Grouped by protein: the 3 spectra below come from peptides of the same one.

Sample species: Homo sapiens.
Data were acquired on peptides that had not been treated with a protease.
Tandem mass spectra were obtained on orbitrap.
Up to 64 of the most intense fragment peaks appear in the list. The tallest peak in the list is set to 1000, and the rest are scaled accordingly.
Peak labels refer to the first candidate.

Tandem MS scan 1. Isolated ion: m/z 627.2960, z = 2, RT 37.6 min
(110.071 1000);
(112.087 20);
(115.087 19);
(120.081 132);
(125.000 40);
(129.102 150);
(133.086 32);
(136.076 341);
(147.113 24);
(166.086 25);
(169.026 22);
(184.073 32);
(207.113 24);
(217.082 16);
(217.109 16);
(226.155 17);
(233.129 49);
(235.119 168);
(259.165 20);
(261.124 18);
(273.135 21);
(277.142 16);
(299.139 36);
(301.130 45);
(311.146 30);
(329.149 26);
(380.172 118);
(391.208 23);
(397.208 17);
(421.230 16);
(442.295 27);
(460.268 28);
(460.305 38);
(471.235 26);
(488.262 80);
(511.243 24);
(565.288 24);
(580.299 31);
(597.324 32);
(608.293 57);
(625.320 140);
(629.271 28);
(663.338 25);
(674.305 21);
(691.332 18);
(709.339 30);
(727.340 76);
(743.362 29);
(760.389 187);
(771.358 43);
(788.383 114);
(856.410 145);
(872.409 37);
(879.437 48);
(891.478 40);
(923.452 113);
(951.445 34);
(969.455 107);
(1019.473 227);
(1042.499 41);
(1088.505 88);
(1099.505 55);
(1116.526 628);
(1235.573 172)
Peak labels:
* 166.086 = y1 +F
* 329.149 = y2 +Y
* 629.271 = y4 +HY
* 856.410 = y6 +AR
* 1019.473 = y7 +Y
* 1116.526 = y8 +P
* 235.119 = b2 +HP
* 625.320 = b5 +YAR
* 1088.505 = b8 +HYY
* 1099.505 = y8-NH3
* 217.109 = b2-H2O
* 380.172 = b3-H2O
* 608.293 = b5-NH3
* 597.324 = a5
* 233.129 = PY-CO internal
* 261.124 = PY internal
* 273.135 = HY-CO internal
* 301.130 = HY internal
* 391.208 = YAR internal
* 488.262 = PYAR internal
* 788.383 = PYARHY internal
* 110.071 = immonium H
* 112.087 = immonium R-NH3
* 120.081 = immonium F
* 136.076 = immonium Y
Best hit: HPYARHYYF (95%)

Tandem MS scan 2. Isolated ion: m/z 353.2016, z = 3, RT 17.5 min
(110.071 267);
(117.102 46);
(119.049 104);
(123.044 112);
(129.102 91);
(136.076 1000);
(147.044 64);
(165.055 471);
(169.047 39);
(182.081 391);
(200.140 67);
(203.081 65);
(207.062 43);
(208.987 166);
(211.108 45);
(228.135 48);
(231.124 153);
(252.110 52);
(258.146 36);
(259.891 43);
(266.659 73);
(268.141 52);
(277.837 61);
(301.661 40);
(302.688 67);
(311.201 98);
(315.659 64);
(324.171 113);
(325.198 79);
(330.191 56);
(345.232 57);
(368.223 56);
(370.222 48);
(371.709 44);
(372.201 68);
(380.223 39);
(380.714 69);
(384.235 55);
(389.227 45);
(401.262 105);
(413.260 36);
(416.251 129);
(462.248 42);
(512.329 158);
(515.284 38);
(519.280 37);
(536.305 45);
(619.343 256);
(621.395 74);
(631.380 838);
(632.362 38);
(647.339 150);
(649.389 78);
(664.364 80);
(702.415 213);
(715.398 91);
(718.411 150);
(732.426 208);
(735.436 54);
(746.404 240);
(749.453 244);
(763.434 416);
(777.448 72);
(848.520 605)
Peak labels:
* 182.081 = y1 +Y
* 228.135 = b2 +VQ
* 384.235 = b3 +R
* 512.329 = b4 +K
* 649.389 = b5 +H
* 325.198 = b5++
* 763.434 = b6 +N
* 211.108 = b2-NH3
* 631.380 = b5-H2O
* 632.362 = b5-NH3
* 746.404 = b6-NH3
* 200.140 = a2
* 621.395 = a5
* 735.436 = a6
* 252.110 = HN internal
* 413.260 = QRK internal
* 536.305 = RKHN internal
* 110.071 = immonium H
* 136.076 = immonium Y
Best hit: VQRKHNLY (99%)

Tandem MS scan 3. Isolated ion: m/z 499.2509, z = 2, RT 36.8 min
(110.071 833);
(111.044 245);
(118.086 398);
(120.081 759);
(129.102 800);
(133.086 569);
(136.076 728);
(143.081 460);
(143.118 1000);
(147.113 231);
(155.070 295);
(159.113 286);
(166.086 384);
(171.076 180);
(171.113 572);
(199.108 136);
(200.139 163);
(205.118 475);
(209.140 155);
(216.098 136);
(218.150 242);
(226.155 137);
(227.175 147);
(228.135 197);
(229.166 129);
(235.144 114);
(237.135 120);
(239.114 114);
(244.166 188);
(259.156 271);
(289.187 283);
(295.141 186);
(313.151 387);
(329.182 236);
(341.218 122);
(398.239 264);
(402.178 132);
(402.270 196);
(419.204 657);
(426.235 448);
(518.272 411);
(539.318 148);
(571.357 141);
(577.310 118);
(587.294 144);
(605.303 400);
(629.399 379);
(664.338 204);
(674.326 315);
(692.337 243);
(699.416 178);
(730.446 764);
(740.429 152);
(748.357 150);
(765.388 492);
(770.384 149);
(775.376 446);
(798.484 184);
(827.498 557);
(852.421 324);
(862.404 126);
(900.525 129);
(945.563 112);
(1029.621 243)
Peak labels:
* 118.086 = y1 +V
* 205.118 = y2 +S
* 419.204 = b3 +RFD
* 518.272 = b4 +V
* 605.303 = b5 +S
* 692.337 = b6 +S
* 402.178 = b3-NH3
* 587.294 = b5-H2O
* 674.326 = b6-H2O
* 775.376 = b7-H2O
* 862.404 = b8-H2O
* 577.310 = a5
* 664.338 = a6
* 120.081 = immonium F
Best hit: RFDVSSTSV (99%)

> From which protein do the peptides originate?
Protein Niban 2 (NIBAN2, Q96TA1).

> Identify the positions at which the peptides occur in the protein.
HPYARHYYF (164-172), RFDVSSTSV (420-428), VQRKHNLY (558-565).

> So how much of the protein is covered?
Residue count: 26 covered of 746 total (3%).